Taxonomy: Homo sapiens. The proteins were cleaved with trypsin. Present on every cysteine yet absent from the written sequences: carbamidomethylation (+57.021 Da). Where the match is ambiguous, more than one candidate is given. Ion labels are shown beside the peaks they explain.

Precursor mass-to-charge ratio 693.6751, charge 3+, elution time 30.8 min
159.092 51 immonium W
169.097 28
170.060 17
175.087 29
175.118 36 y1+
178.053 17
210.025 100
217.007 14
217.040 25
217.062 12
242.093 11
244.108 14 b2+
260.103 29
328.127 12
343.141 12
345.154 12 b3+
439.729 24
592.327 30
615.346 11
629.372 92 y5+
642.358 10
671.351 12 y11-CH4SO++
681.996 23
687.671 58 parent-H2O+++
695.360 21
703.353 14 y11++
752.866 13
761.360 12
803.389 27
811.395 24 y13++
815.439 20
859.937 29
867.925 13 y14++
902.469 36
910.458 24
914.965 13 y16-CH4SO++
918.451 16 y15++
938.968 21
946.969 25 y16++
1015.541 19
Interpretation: WGTLTDCVVM[Oxidation]RDPQTKR
Confidence in the match: 0.65
Also possible: W[Oxidation]GTLTDCVVMRDPQTKR (confidence 0.20)
Same sequence; the site is what is uncertain.
Organism: Homo sapiens